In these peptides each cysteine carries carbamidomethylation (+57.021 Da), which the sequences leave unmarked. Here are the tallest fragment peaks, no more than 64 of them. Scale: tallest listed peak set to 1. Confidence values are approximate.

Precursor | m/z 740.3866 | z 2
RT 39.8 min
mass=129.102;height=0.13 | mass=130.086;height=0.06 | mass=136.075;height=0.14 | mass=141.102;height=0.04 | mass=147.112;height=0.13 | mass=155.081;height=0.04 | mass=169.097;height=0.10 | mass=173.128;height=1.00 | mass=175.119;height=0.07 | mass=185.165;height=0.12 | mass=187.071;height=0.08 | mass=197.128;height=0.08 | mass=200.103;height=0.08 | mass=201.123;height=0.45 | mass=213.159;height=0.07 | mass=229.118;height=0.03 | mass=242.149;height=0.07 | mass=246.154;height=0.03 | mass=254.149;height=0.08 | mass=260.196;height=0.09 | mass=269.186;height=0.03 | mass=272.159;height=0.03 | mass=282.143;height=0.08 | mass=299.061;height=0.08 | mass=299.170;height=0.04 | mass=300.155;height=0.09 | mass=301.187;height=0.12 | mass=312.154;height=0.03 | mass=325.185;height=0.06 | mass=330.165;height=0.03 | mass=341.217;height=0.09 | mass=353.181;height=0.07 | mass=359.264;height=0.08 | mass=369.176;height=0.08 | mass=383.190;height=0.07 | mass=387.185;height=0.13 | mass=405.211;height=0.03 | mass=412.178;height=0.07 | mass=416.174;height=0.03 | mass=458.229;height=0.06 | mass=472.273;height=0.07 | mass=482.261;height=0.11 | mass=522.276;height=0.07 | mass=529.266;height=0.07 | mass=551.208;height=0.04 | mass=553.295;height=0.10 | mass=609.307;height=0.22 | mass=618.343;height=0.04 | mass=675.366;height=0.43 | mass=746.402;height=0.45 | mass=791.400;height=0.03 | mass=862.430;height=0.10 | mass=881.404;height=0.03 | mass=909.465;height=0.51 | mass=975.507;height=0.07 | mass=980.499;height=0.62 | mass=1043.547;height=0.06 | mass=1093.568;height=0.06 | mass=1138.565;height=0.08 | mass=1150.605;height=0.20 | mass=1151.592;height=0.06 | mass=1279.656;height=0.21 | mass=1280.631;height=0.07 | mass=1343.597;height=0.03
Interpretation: TVEGLAYAGSGDVLK
Confidence: near certain
Modified residues: none
Theoretical neutral mass: 1478.7617 Da
Error: -2.0 ppm
Bonds covered: 11 of 14
Order not fixed by the main ion series: T1-V2, S10-D12
Ion assignments:
mass=129.102;height=0.13 "y1-H2O" | mass=130.086;height=0.06 "y1-NH3" | mass=136.075;height=0.14 "Y immonium" | mass=141.102;height=0.04 "?" | mass=147.112;height=0.13 "y1" | mass=155.081;height=0.04 "?" | mass=169.097;height=0.10 "?" | mass=173.128;height=1.00 "a2" | mass=175.119;height=0.07 "?" | mass=185.165;height=0.12 "VL-CO internal" | mass=187.071;height=0.08 "EG internal" | mass=197.128;height=0.08 "?" | mass=200.103;height=0.08 "?" | mass=201.123;height=0.45 "b2" | mass=213.159;height=0.07 "VL internal" | mass=229.118;height=0.03 "VE internal" | mass=242.149;height=0.07 "GLA internal" | mass=246.154;height=0.03 "?" | mass=254.149;height=0.08 "?" | mass=260.196;height=0.09 "y2" | mass=269.186;height=0.03 "?" | mass=272.159;height=0.03 "?" | mass=282.143;height=0.08 "EGL-H2O internal" | mass=299.061;height=0.08 "?" | mass=299.170;height=0.04 "?" | mass=300.155;height=0.09 "EGL internal" | mass=301.187;height=0.12 "?" | mass=312.154;height=0.03 "b3-H2O" | mass=325.185;height=0.06 "?" | mass=330.165;height=0.03 "b3" | mass=341.217;height=0.09 "?" | mass=353.181;height=0.07 "?" | mass=359.264;height=0.08 "y3" | mass=369.176;height=0.08 "b4-H2O" | mass=383.190;height=0.07 "?" | mass=387.185;height=0.13 "b4" | mass=405.211;height=0.03 "GLAY internal" | mass=412.178;height=0.07 "?" | mass=416.174;height=0.03 "?" | mass=458.229;height=0.06 "?" | mass=472.273;height=0.07 "?" | mass=482.261;height=0.11 "b5-H2O" | mass=522.276;height=0.07 "?" | mass=529.266;height=0.07 "?" | mass=551.208;height=0.04 "?" | mass=553.295;height=0.10 "b6-H2O" | mass=609.307;height=0.22 "?" | mass=618.343;height=0.04 "y6" | mass=675.366;height=0.43 "y7" | mass=746.402;height=0.45 "y8" | mass=791.400;height=0.03 "?" | mass=862.430;height=0.10 "b9" | mass=881.404;height=0.03 "?" | mass=909.465;height=0.51 "y9" | mass=975.507;height=0.07 "?" | mass=980.499;height=0.62 "y10" | mass=1043.547;height=0.06 "?" | mass=1093.568;height=0.06 "?" | mass=1138.565;height=0.08 "?" | mass=1150.605;height=0.20 "y12" | mass=1151.592;height=0.06 "?" | mass=1279.656;height=0.21 "y13" | mass=1280.631;height=0.07 "?" | mass=1343.597;height=0.03 "?"

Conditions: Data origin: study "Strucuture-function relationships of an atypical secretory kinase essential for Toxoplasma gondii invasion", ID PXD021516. Organism of origin: Toxoplasma gondii GT1. The digesting enzyme was trypsin. Data were collected on Q Exactive Plus.